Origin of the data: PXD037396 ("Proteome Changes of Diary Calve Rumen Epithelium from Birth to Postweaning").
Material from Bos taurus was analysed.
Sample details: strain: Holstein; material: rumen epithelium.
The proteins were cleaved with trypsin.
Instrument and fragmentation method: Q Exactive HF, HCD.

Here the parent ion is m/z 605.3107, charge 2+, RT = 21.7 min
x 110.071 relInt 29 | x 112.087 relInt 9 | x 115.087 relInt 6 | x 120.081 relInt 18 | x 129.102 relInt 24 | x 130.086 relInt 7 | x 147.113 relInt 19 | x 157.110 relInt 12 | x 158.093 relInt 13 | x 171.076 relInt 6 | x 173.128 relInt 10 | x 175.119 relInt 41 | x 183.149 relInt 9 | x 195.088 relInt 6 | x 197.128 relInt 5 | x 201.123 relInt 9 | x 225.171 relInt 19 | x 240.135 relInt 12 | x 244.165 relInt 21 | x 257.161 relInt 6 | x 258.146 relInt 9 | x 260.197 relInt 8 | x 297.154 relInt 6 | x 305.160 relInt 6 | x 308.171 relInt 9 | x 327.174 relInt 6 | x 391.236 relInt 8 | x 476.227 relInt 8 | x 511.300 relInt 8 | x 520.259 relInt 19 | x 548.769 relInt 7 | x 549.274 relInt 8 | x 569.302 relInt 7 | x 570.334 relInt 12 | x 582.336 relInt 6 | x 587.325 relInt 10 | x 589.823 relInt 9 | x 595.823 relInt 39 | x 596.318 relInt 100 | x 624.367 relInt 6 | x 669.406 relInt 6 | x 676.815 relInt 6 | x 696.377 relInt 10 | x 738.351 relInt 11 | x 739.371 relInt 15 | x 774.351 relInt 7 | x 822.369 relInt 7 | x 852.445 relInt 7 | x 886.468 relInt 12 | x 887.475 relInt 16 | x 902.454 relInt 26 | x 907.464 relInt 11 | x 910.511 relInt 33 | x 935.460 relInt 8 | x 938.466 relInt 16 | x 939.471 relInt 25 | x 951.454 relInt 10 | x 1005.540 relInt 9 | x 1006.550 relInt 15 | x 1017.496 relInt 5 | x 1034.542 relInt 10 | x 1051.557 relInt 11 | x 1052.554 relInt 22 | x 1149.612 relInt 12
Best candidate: LGHYDTLIQK with a sodium ion in place of a proton (+21.982 Da); the site is not settled - 90%
Source protein: Protein S100-A9 (S100A9, P28783)
Location: 26-35
Protein's organism: Bos taurus
Neutral mass: 1208.607 Da
Interpreted peaks:
110.07	immonium H
129.10	y1-H2O
130.09	y1-NH3
147.11	y1
257.16	y2-H2O
258.15	y2-NH3
308.17	b3
520.26	y8++
548.77	y9++
549.27	y9++ isotope
822.37	b7
902.45	y7
907.46	a8
935.46	b8